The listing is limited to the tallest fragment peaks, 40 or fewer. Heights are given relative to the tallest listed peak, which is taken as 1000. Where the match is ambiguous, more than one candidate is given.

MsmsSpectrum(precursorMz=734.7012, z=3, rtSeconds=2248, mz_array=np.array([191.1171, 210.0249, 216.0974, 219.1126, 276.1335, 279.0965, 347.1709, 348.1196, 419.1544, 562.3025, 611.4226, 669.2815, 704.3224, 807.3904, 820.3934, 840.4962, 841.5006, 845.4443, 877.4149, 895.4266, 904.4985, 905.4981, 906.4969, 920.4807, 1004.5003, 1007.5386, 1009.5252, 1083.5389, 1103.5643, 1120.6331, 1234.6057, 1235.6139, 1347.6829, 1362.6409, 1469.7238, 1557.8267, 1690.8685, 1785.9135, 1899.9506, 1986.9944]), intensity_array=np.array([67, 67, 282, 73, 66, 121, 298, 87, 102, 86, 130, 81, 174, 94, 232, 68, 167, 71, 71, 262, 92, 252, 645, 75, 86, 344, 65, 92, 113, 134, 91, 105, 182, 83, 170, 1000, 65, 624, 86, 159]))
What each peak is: 704.3224 y6, 1004.5003 y9 +TAK, 1103.5643 y10 +V, 1234.6057 y11 +M, 1347.6829 y12 +I, 1557.8267 y14 +PI, 1785.9135 y16 +PM, 1899.9506 y17 +N, 1986.9944 y18 +S, 216.0974 b2 +SQ, 1235.6139 y11 M+1
Candidate: SQSNPMPIIMVTAKGEEVDR
Est. probability: 0.90
PTMs: none; Precursor mass error: -0.1 ppm; Cleavages seen: 9 of 19; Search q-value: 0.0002; Stretches of unproven order: S1-Q2, P5-M6, P7-I8, T12-K14, G15-R20

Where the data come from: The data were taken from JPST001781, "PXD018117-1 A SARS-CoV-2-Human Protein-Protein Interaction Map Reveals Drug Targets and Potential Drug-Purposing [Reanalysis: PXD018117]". Protease used: trypsin. Spectrometer: Q Exactive Plus.